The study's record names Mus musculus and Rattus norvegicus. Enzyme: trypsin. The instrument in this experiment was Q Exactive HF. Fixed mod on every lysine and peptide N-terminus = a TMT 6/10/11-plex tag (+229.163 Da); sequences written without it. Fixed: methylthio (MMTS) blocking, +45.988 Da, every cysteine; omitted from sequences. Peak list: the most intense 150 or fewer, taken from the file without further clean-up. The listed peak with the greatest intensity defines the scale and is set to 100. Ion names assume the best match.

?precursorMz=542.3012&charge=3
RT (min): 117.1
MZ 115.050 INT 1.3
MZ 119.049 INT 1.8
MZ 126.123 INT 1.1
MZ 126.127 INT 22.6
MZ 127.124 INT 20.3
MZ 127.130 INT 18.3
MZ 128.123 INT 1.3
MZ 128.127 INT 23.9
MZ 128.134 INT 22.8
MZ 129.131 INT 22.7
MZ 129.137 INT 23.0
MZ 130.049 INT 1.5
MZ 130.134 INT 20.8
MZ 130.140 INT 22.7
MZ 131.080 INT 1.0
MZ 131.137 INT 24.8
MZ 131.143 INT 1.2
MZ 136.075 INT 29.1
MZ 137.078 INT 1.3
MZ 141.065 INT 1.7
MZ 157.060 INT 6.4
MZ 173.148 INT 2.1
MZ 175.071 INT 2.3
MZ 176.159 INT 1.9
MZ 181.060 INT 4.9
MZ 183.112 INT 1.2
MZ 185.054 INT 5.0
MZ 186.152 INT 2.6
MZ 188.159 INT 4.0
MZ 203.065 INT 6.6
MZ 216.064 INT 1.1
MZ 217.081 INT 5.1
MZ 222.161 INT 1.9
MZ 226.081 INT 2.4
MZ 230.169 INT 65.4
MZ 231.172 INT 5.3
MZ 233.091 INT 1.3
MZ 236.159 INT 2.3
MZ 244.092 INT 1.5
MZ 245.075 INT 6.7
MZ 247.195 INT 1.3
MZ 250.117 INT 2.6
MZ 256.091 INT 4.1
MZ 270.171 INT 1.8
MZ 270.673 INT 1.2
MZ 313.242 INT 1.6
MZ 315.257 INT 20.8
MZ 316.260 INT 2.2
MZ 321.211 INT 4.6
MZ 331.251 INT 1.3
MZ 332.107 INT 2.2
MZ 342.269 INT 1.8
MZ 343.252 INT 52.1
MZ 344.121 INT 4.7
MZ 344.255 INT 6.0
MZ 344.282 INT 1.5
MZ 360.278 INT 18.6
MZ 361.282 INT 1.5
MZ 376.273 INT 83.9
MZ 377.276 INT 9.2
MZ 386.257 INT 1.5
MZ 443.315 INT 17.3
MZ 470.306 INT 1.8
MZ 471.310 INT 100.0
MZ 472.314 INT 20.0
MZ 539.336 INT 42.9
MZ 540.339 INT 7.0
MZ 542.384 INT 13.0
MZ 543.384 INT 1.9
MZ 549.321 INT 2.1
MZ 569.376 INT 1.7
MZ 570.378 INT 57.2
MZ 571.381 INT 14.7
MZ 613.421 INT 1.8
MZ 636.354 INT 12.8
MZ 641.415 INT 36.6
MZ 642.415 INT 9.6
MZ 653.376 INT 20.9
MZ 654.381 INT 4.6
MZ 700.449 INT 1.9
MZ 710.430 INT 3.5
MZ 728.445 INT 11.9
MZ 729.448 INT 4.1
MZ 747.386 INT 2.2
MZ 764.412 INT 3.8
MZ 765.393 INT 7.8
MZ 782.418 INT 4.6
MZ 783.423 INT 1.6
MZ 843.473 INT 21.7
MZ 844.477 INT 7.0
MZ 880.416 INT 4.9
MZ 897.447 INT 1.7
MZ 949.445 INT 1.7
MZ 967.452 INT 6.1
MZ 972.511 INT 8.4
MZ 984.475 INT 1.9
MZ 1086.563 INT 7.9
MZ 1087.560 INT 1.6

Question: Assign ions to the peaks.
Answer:
- y1, 376.273
- y2, 539.336
- y2^2+, 270.171
- y3, 653.376
- y4, 782.418
- y5, 897.447
- y6, 984.475
- b1, 343.252
- b2, 471.310
- b3, 570.378
- b4, 641.415
- b5, 728.445
- b6, 843.473
- b7, 972.511
- b8, 1086.563
- y3-17, 636.354
- y4-18, 764.412
- y4-17, 765.393
- y5-17, 880.416
- y6-17, 967.452
- b5-18, 710.430
- a1, 315.257
- a2, 443.315
- a4, 613.421
- a5, 700.449
- int. SD-28, 175.071
- int. SD-18, 185.054
- int. SD, 203.065
- int. DE-28, 217.081
- int. EN-18, 226.081
- int. EN, 244.092
- int. DE, 245.075
- int. SDE, 332.107
- immonium Y, 136.075
- cleaved tag, 230.169
- tag reporter, 126.123
- tag reporter, 126.127
- tag reporter, 127.124
- tag reporter, 127.130
- tag reporter, 128.123
- tag reporter, 128.127
- tag reporter, 128.134
- tag reporter, 129.131
- tag reporter, 129.137
- tag reporter, 130.134
- tag reporter, 130.140
- tag reporter, 131.137
- tag reporter, 131.143
- immonium Y isotope, 137.078
- cleaved tag isotope, 231.172
- y2^2+ isotope, 270.673
- a1 isotope, 316.260
- b1 isotope, 344.255
- y1 isotope, 377.276
- b2 isotope, 472.314
- y2 isotope, 540.339
- b3 isotope, 571.381
- b4 isotope, 642.415
- y3 isotope, 654.381
- b5 isotope, 729.448
- y4 isotope, 783.423
- b6 isotope, 844.477
- b8 isotope, 1087.560

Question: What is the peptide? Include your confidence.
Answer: LQVASDENYK (confidence 0.99)

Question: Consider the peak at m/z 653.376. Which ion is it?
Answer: The ion y3 gives the peak at m/z 653.376; it corresponds to the last 3 residues (NYK), charge 1+.

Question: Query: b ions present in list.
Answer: b1, b2, b3, b4, b5, b6, b7 and b8.